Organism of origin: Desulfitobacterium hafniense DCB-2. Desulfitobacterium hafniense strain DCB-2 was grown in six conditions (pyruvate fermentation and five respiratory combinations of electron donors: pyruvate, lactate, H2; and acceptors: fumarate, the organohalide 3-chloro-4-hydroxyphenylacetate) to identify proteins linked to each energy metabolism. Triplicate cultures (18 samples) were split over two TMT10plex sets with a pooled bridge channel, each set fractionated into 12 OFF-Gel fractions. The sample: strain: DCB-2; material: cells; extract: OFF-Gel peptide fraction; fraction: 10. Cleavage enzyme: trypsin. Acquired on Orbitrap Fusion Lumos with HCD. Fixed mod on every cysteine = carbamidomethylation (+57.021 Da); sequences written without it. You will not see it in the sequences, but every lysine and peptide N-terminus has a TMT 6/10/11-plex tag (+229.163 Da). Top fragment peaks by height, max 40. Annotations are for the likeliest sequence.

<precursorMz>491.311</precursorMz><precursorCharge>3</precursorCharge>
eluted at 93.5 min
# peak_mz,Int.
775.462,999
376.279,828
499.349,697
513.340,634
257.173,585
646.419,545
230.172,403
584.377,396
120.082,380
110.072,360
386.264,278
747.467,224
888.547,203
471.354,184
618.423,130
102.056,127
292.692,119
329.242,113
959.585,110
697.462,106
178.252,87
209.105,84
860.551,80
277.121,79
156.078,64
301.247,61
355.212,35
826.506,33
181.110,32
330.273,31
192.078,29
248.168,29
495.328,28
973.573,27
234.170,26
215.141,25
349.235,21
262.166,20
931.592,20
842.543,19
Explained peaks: y1 376.279 | y2 513.340 | y2^2+ 257.173 | y3 584.377 | y3^2+ 292.692 | y4 697.462 | y4^2+ 349.235 | y5 826.506 | y6 973.573 | b1 329.242 | b2 386.264 | b3 499.349 | b4 646.419 | b5 775.462 | b6 888.547 | b7 959.585 | y2-18 495.328 | a1 301.247 | a3 471.354 | a4 618.423 | a5 747.467 | a6 860.551 | a7 931.592 | AH-28 internal 181.110 | AH internal 209.105 | FE internal 277.121 | imm(E) 102.056 | imm(H) 110.072 | imm(F) 120.082 | intact tag 230.172
Interpretation: VGLFELAHK, 99%
Formula: C64[13C]8H116N14[15N]2O16
Calculated monoisotopic mass: 1470.8964 Da
Matched intensity: 96%
Cleavages seen: 8 of 8
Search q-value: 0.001
From protein: Putative sigma54 specific transcriptional regulator (Dhaf_1966, B8FR91)
Position in protein: 408-416
Precursor neutral mass: 1470.911 Da
Order taken from the database: none